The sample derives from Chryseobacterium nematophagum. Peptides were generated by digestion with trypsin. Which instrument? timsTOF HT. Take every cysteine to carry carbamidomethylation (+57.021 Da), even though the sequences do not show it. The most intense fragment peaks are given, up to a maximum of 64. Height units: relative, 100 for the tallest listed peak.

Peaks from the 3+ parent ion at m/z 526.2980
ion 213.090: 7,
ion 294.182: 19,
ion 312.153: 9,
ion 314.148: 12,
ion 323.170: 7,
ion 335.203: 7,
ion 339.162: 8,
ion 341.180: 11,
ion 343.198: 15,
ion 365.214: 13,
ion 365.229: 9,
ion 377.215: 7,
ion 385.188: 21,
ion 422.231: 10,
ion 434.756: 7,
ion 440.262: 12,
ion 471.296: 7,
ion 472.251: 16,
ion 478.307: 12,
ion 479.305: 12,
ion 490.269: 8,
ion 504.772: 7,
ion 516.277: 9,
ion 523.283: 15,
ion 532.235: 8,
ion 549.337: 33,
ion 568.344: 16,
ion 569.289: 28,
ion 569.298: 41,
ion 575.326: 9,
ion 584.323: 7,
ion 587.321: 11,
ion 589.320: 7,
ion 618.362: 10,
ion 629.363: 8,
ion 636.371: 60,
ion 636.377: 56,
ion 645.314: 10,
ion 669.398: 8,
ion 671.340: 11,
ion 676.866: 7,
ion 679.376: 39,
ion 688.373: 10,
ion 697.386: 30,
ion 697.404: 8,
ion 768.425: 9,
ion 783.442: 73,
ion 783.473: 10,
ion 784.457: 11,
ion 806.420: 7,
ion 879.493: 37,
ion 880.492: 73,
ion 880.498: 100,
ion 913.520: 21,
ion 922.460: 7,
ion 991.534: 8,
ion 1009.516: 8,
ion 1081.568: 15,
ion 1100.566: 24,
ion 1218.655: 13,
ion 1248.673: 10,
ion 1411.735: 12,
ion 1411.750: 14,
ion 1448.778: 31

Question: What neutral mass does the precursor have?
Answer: In daltons, 1575.872, from (m/z − 1.00728) × 3.

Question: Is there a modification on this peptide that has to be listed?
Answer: No reportable modification.

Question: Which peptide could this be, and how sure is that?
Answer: KPDVKEPFSALAFK
Estimated confidence: almost certain, 99%
Other contenders: none close

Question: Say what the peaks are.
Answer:
y2: 294.182
int PDV: 312.153
b3-H2O: 323.170
b3: 341.180
int DVK: 343.198
y3: 365.214
y4: 478.307
int PFSAL: 516.277
y5: 549.337
b5: 568.344
int PDVKE: 569.289
int PFSALA: 587.321
y6-H2O: 618.362
y6: 636.371
b6-H2O: 679.376
b6: 697.386
y7: 783.442
y8: 880.492
y9-H2O: 991.534
y9: 1009.516
b10-H2O: 1081.568
y13: 1448.778

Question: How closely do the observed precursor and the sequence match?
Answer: Theoretical m/z 526.2960; mass error +3.9 ppm.